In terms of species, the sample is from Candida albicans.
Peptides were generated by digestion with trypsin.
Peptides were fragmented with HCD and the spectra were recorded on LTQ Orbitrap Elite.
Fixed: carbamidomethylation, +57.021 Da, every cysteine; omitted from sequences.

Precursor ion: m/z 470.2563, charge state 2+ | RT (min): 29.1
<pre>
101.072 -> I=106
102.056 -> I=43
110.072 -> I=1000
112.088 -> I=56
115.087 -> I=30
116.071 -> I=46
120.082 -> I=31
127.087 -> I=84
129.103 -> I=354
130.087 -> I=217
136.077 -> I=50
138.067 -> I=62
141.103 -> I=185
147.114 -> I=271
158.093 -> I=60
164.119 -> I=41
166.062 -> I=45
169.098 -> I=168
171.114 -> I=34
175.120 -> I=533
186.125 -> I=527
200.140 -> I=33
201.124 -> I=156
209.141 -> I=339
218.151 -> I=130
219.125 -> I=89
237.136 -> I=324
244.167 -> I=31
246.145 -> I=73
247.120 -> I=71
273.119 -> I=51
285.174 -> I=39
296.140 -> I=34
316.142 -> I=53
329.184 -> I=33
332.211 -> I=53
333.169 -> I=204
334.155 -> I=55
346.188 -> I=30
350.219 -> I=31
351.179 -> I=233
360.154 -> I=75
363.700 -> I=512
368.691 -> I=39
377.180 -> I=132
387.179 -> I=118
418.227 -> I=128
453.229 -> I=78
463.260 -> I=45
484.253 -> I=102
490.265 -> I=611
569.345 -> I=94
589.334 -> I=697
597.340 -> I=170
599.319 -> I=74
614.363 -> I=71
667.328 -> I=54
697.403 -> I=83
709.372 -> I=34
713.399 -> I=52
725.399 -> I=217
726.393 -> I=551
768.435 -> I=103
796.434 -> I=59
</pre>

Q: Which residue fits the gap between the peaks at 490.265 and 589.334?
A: Spacing 99.069 -> valine (V), residue mass 99.068.

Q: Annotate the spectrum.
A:
| m/z | ion |
|---|---|
| 175.120 | y1 |
| 377.180 | y3 |
| 490.265 | y4 |
| 589.334 | y5 |
| 726.393 | y6 |
| 363.700 | y6^2 |
| 351.179 | b3 |
| 158.093 | y1-17 |
| 273.119 | y2-17 |
| 360.154 | y3-17 |
| 709.372 | y6-17 |
| 333.169 | b3-18 |
| 334.155 | b3-17 |
| 186.125 | a2 |
| 201.124 | int(LS) |
| 209.141 | int(VH-28) |
| 237.136 | int(VH) |
| 350.219 | int(HVL) |
| 110.072 | imm H |
| 112.088 | imm R-17 |

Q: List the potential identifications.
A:
  NVHVLSDR, firm

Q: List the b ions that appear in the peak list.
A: b3.

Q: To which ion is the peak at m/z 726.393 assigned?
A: m/z 726.393 is identified as y6, representing the last 6 residues (HVLSDR), charge 1+.

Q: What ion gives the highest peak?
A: At m/z 110.072 the ion is imm H, which denotes the immonium ion of histidine.

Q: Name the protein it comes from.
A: Dolichyl-phosphate-mannose--protein mannosyltransferase 4 (PMT4, Q59X23), residues 628 to 635.